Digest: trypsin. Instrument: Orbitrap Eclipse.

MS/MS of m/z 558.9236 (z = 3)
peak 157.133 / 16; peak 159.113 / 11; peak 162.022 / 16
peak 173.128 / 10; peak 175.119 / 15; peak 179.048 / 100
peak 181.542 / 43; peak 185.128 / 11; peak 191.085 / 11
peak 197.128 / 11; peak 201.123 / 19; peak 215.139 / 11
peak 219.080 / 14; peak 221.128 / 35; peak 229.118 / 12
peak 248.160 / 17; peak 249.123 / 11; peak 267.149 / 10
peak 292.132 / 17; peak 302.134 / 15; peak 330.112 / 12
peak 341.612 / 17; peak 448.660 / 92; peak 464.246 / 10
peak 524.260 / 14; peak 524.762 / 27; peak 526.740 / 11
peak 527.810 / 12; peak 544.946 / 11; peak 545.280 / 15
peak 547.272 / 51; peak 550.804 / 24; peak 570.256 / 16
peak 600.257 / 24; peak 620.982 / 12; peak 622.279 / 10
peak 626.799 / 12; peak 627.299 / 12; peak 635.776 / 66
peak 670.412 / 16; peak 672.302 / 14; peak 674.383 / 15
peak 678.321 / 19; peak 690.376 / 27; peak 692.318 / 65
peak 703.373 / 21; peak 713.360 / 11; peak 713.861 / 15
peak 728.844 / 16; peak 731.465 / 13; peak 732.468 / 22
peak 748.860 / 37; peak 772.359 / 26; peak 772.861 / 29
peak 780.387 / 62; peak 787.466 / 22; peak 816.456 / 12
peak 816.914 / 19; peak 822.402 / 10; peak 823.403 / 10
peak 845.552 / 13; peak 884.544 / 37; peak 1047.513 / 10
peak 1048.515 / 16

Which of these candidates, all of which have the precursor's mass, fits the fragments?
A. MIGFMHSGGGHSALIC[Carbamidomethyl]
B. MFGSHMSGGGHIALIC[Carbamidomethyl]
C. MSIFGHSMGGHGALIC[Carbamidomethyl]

C fits best. Matching b and y ions: 7 for A, 8 for B and 11 for C.

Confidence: 0.99
Assignments: 179.05 = y1 | 191.09 = a2 | 219.08 = b2 | 292.13 = y2 | 570.26 = y11^2 | 600.26 = b12^2 | 635.78 = b13^2 | 672.30 = y13^2 | 692.32 = b14^2 | 728.84 = y14^2 | 748.86 = b15^2 | 772.36 = y15^2 | 772.86 = y15^2 13C